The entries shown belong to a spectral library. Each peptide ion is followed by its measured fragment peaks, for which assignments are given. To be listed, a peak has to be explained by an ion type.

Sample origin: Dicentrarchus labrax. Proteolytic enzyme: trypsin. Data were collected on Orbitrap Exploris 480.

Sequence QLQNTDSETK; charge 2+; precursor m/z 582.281
129.102 25 y1-H2O
130.086 15 y1-NH3
147.113 32 y1
214.155 66 a2
224.140 26 b2-H2O
225.123 27 b2-NH3
230.150 9 y2-H2O
242.150 31 b2
248.161 60 y2
352.200 10 b3-H2O
353.183 29 b3-NH3
359.193 8 y3-H2O
377.204 7 y3
452.705 14 y8-H2O(2+)
464.235 42 y4
573.276 100 parent-H2O(2+)
579.263 28 y5
680.311 36 y6
682.315 17 b6-H2O
776.343 11 y7-H2O
777.329 28 y7-NH3
794.354 71 y7
898.391 22 b8-H2O
904.403 16 y8-H2O
905.388 55 y8-NH3
922.412 50 y8
1035.496 10 y9
Confidence in the match: 0.99

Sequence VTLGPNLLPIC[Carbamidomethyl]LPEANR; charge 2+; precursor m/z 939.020
175.119 2 y1
201.123 4 b2
211.144 2 LP internal
212.103 5 PN internal
269.125 2 GPN internal
296.197 2 b3-H2O
325.187 9 PNL internal
360.198 2 y3
382.208 6 LGPN internal
438.272 3 PNLL internal
450.270 4 b5-H2O
565.298 4 b6-NH3
586.294 10 y5
677.399 3 b7-H2O
678.387 3 b7-NH3
695.409 4 b7
699.380 3 y6
790.482 3 b8-H2O
791.474 3 b8-NH3
808.494 3 b8
859.407 6 y7
972.497 2 y8
1052.518 2 y9-NH3
1069.545 100 y9
1182.629 21 y10
1295.713 5 y11
1506.806 6 y13
1563.830 4 y14
Confidence in the match: 0.99